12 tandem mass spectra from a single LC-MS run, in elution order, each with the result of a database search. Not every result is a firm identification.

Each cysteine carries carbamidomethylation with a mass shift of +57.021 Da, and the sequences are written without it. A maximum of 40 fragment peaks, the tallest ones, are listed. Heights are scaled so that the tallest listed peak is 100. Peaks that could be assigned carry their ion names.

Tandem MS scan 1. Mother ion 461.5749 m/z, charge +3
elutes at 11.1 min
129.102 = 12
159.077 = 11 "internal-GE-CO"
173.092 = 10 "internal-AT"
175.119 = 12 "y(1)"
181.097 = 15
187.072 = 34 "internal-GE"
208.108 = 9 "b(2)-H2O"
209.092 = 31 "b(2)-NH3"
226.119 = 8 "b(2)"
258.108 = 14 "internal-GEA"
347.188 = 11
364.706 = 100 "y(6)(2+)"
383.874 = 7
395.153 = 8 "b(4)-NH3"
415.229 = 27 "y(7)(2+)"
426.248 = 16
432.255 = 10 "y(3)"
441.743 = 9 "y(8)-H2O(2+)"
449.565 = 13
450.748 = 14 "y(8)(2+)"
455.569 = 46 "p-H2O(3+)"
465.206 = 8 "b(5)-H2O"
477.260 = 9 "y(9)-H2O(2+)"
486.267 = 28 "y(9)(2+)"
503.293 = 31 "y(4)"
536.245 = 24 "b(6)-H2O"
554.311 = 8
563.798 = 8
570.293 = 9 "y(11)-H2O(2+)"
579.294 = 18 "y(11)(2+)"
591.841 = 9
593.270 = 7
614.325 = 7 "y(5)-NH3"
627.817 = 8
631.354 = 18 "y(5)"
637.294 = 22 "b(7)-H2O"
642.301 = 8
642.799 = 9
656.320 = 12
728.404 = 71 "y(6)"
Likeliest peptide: QPGEAATPQAKER, 99%
Molecular formula: C57H95N19O21 | Monoisotopic mass: 1381.6950 Da

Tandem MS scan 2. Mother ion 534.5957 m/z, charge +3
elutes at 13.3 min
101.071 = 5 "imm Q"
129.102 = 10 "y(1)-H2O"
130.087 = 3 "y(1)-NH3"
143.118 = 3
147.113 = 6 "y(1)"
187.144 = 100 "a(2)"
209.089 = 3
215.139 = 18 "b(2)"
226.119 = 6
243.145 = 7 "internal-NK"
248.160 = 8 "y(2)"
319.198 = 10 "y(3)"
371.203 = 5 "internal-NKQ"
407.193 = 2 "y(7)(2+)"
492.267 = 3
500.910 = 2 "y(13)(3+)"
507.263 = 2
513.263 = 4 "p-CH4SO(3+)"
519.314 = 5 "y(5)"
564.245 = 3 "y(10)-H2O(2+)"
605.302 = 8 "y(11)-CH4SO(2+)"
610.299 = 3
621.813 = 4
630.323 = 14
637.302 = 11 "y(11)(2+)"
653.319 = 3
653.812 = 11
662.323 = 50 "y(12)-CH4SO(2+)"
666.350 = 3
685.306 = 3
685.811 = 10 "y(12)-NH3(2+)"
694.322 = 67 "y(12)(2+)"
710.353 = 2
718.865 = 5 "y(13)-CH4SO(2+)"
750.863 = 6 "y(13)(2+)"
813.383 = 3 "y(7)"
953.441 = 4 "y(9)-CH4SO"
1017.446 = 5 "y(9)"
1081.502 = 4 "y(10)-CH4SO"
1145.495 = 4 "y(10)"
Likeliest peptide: TLNKQGM(ox)MM(diox)SIATK, 35%; or TLNKQGM(ox)M(diox)MSIATK, 30%; or TLNKQGMM(diox)M(ox)SIATK, 20%
Too few site-determining ions to place the modification firmly.

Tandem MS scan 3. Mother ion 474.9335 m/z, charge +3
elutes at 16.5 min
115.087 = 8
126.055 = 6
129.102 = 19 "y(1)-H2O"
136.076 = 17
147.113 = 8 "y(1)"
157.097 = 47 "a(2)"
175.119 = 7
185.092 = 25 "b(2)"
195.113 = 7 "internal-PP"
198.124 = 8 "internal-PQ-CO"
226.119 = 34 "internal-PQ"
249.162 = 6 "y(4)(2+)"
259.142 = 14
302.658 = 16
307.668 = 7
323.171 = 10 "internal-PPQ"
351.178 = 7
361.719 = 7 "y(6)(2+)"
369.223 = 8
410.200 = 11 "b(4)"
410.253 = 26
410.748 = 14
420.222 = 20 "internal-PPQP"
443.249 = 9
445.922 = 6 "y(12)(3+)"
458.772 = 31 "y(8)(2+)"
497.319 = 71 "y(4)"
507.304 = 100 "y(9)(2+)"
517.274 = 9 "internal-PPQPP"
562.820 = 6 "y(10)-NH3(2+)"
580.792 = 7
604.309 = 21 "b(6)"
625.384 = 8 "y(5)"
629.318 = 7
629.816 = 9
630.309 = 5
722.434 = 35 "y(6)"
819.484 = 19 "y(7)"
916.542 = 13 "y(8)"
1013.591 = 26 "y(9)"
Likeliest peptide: SPPQPPPPQPPRK, 99%
Molecular formula: C65H103N19O17 | Monoisotopic mass: 1421.7779 Da

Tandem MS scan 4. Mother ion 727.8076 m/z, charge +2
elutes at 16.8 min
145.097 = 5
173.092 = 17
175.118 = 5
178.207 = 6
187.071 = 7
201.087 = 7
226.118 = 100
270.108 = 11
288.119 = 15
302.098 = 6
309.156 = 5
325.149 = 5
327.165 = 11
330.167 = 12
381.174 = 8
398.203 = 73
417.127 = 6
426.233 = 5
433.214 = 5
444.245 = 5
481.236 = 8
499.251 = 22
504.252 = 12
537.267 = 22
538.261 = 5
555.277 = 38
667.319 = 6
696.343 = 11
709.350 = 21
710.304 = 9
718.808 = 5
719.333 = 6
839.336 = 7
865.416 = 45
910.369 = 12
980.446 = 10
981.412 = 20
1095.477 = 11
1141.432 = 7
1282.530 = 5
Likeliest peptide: unknown

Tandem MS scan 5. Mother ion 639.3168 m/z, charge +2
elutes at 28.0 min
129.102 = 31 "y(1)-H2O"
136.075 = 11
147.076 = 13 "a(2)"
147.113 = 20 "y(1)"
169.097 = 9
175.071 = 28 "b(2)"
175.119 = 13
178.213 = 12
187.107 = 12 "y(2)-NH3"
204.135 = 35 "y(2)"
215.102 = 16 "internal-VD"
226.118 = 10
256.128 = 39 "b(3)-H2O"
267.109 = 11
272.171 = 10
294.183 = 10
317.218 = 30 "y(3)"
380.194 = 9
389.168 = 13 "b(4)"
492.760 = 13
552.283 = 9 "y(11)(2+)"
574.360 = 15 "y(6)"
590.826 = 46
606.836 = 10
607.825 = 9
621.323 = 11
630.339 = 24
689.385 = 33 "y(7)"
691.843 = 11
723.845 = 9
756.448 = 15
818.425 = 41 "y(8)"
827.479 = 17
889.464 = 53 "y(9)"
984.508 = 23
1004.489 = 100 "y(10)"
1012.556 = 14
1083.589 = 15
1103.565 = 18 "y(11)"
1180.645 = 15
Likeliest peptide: SSVDAEDSGILGK, 99%
Molecular formula: C52H88N14O23 | Monoisotopic mass: 1276.6147 Da

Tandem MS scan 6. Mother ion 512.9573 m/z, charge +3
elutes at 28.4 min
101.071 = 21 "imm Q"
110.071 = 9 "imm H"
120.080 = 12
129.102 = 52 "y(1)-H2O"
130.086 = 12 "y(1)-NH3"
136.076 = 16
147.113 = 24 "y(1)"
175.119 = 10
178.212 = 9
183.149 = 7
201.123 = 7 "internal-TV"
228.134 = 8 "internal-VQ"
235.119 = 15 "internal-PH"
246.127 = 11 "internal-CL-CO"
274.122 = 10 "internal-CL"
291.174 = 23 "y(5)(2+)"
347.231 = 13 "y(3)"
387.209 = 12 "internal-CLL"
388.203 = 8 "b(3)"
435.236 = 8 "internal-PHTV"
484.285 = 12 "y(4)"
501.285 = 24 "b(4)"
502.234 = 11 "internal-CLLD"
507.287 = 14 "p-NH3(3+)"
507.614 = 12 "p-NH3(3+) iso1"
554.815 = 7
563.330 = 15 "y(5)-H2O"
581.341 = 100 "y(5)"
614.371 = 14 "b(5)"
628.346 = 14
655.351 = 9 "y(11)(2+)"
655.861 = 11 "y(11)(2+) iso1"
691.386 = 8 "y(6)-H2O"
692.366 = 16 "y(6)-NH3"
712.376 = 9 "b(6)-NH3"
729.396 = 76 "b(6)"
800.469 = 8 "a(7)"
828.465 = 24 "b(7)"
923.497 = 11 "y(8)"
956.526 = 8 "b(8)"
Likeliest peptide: KVCLLDVQPHTVK, 99%
Molecular formula: C68H117N19O19S | Monoisotopic mass: 1535.8494 Da

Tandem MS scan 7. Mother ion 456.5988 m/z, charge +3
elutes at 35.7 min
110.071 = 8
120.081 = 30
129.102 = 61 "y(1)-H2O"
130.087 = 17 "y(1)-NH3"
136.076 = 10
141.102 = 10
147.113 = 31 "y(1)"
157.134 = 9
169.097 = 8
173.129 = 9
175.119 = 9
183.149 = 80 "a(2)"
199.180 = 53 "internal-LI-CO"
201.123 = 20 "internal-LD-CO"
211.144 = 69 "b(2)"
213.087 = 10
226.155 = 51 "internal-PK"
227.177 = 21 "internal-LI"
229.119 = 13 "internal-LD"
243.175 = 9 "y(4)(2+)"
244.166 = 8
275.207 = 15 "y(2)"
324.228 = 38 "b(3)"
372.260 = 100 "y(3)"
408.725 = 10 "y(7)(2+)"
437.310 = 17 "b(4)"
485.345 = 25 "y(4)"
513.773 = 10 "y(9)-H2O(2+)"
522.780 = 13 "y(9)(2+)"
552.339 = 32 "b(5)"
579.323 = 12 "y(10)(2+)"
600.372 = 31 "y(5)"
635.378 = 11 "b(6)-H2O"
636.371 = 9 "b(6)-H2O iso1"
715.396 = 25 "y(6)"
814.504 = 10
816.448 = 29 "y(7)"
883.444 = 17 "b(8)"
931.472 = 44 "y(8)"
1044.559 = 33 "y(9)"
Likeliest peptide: PLILDTDDLPKK, 99%
Molecular formula: C62H106N14O20 | Monoisotopic mass: 1366.7708 Da

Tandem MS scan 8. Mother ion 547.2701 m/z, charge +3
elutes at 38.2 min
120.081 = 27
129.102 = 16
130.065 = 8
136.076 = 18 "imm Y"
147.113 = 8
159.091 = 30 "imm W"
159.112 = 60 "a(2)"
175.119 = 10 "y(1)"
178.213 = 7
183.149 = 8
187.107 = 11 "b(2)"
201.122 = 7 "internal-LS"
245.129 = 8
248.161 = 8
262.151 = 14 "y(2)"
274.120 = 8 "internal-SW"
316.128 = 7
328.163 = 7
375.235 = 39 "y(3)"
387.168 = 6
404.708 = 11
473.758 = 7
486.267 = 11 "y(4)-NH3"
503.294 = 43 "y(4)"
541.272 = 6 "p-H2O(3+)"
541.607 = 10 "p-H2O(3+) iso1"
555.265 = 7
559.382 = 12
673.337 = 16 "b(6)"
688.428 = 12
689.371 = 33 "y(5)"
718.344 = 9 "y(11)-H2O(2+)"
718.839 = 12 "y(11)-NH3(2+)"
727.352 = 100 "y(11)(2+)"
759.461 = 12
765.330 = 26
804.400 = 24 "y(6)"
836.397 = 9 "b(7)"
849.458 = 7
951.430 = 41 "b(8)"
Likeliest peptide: SVGRSWYDWQLSR, 99%
Molecular formula: C74H106N22O21 | Monoisotopic mass: 1638.7903 Da

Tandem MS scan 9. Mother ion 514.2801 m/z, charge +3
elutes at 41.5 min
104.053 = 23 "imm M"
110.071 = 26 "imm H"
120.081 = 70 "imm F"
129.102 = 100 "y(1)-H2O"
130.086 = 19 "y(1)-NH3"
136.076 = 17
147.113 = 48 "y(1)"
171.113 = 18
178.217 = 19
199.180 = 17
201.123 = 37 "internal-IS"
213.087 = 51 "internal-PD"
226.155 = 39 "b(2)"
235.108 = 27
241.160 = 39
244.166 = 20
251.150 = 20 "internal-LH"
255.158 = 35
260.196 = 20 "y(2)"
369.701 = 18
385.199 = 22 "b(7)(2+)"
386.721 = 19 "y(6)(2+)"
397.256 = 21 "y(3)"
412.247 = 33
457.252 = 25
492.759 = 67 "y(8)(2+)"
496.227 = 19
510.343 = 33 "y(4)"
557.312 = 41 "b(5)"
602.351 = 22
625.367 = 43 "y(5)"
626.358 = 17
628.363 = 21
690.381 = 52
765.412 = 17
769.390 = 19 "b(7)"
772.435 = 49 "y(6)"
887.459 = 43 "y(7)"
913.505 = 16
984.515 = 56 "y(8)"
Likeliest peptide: PKISMPDFDLHLK, 99%
Molecular formula: C71H113N17O19S | Monoisotopic mass: 1539.8119 Da

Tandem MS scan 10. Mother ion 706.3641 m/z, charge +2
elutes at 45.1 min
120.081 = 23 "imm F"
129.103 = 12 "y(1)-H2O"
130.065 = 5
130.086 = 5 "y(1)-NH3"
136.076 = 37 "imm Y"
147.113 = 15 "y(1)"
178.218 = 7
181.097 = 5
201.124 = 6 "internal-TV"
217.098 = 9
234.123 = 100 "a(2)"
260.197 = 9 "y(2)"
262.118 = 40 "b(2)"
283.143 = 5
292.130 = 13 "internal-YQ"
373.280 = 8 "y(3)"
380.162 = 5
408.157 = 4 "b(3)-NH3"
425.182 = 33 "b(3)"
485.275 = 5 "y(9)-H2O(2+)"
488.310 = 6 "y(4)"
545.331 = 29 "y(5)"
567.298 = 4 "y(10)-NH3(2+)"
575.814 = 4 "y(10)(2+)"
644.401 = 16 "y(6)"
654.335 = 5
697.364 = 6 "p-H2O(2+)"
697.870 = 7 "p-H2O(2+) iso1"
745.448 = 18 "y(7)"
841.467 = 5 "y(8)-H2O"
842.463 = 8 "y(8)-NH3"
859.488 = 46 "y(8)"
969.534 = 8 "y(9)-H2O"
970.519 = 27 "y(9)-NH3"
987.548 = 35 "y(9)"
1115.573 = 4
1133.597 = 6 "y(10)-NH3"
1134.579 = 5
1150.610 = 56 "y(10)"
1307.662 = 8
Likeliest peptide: NFYQNTVGDLLK, 99%
Molecular formula: C64H98N16O20 | Monoisotopic mass: 1410.7143 Da

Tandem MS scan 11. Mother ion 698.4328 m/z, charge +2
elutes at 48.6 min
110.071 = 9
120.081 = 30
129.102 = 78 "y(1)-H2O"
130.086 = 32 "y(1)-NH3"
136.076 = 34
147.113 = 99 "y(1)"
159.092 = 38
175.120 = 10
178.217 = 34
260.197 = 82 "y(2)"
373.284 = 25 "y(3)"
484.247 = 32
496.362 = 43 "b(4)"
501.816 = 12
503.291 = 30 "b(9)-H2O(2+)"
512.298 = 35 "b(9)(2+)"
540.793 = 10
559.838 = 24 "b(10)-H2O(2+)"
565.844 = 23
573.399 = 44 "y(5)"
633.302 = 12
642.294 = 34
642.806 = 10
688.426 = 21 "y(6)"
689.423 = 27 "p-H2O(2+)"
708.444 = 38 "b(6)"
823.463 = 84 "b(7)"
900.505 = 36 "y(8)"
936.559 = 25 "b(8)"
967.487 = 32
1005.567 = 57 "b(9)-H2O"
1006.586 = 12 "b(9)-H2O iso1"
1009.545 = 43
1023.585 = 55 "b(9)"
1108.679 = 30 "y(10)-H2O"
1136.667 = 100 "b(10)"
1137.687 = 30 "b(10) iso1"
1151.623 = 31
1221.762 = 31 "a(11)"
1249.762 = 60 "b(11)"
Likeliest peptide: LRLIPDDLSLLK, 99%
Molecular formula: C64H114N16O18 | Monoisotopic mass: 1394.8497 Da

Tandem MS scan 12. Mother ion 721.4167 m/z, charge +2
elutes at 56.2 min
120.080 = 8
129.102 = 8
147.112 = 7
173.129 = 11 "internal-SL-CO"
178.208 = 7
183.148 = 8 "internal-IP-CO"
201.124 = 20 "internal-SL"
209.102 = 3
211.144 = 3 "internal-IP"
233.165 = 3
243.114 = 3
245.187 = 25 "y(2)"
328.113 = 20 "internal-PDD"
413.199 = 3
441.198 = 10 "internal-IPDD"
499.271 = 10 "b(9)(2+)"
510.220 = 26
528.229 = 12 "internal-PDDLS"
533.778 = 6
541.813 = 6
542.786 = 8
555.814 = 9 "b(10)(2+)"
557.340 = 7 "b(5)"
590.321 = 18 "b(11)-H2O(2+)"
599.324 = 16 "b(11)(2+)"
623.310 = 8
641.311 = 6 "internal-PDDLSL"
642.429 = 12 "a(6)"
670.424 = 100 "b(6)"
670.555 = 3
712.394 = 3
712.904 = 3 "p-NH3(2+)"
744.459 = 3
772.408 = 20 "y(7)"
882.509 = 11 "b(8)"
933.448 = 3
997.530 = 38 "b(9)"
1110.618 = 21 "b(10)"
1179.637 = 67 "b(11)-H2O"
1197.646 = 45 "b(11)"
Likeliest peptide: SSLRLIPDDLSLL, 99%
Molecular formula: C64H112N16O21 | Monoisotopic mass: 1440.8188 Da

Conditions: Experimental condition: run type: standard; material: synthetic tryptic peptide pool. Data were collected with HCD fragmentation on Orbitrap Fusion ETD. No biological sample was used; the peptides were synthesised.